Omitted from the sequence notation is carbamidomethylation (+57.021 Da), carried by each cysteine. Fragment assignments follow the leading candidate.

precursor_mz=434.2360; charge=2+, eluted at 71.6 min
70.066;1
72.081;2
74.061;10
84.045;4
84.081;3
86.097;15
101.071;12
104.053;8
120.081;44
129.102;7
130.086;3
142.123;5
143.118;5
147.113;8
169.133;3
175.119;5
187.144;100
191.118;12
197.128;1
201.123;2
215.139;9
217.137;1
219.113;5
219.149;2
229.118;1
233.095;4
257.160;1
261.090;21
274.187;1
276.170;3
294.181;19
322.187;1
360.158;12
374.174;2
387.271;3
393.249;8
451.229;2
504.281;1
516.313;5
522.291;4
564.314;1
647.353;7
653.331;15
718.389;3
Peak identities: 147.113 is y1+ +K, 294.181 is y2+ +F, 393.249 is y3+ +V, 522.291 is y4+ +E, 653.331 is y5+ +M, 215.139 is b2+ +TI, 129.102 is y1-H2O+, 130.086 is y1-NH3+, 276.170 is y2-H2O+, 504.281 is y4-H2O+, 197.128 is b2-H2O+, 74.061 is a1+, 187.144 is a2+, 201.123 is int EV-CO, 229.118 is int EV, 233.095 is int ME-CO, 261.090 is int ME, 360.158 is int MEV, 374.174 is int IME, 72.081 is imm(V), 84.045 is imm(E-H2O), 84.081 is imm(K-NH3), 86.097 is imm(L/I), 104.053 is imm(M), 120.081 is imm(F)
Proposed peptide: TIMEVFK [0.99]
Mods: none
Formula: C40H66N8O11S
Precursor error: +0.3 ppm
Matched intensity: 80%
From protein: Glutathione S-transferase (gsta.1, A0A8C4DC55)

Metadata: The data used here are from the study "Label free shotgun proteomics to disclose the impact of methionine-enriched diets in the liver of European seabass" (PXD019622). The analysed material came from Dicentrarchus labrax. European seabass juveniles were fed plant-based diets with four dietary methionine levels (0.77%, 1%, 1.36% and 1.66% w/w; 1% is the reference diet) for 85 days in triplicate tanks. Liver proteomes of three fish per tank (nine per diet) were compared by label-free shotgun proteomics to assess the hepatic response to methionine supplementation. Sample details: material: liver; time: 85 days of feeding. Digest: trypsin. Tandem mass spectra were obtained on Q Exactive.